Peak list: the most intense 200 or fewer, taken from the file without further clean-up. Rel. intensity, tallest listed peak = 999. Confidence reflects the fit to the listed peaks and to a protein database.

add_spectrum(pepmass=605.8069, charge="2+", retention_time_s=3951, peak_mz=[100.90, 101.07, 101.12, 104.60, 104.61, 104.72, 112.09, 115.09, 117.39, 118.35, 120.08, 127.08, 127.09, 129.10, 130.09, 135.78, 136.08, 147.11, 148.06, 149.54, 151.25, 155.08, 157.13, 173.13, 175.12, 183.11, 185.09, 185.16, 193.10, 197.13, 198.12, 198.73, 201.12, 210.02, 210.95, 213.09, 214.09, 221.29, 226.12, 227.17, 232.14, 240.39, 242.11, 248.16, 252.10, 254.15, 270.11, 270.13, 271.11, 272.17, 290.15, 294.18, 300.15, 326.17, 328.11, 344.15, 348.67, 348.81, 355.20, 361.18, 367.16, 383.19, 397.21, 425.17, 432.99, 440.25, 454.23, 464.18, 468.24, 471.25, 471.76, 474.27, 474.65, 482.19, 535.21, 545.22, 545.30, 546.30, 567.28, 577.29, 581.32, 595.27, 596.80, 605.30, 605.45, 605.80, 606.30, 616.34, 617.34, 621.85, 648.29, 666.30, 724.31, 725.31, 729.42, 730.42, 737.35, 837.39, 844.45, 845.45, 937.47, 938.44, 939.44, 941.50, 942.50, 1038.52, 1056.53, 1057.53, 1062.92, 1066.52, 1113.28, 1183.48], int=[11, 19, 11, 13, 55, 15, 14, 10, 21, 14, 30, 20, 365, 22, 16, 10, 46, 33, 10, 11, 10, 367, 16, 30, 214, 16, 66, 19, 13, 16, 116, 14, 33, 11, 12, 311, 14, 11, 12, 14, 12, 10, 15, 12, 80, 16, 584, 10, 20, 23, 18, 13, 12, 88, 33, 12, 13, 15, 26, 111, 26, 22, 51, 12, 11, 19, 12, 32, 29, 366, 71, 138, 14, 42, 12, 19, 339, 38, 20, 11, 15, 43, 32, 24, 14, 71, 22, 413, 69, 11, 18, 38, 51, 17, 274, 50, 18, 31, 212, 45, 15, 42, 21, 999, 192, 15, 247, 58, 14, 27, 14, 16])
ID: GPDPDLAAIADR
How sure: confident
Monoisotopic mass: 1209.5990 Da; Precursor error: +0.2 ppm; Explained intensity: 83%; Backbone bonds with an ion: 11 of 11; From protein: Cytosolic Fe-S cluster assembly factor NBP35 (NBP35, A0A176VSU4)
Annotation: 112.09 = imm. R-NH3; 127.09 = a2; 155.08 = b2; 175.12 = y1; 185.09 = int(PD-CO); 213.09 = int(PD); 214.09 = int(PD) isotope; 242.11 = a3; 252.10 = b3-H2O; 270.11 = b3; 271.11 = b3 isotope; 290.15 = y2; 326.17 = int(PDL); 328.11 = int(DPD); 361.18 = y3; 367.16 = b4; 397.21 = int(PDLA); 464.18 = b5-H2O; 468.24 = int(PDLAA); 471.25 = y9²⁺; 471.76 = y9²⁺ isotope; 474.27 = y4; 482.19 = b5; 545.30 = y5; 546.30 = y5 isotope; 567.28 = a6; 577.29 = y11²⁺; 595.27 = b6; 596.80 = precursor-H2O²⁺; 605.80 = precursor²⁺; 606.30 = precursor²⁺ isotope; 616.34 = y6; 617.34 = y6 isotope; 648.29 = b7-H2O; 666.30 = b7; 729.42 = y7; 730.42 = y7 isotope; 737.35 = b8; 844.45 = y8; 845.45 = y8 isotope; 941.50 = y9; 942.50 = y9 isotope; 1038.52 = y10-H2O; 1056.53 = y10; 1057.53 = y10 isotope

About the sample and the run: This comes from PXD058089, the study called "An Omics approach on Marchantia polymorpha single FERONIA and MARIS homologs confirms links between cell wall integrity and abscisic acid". The sample was sourced from Marchantia polymorpha. The protease used was trypsin. How were the spectra acquired? On Q Exactive Plus, using HCD.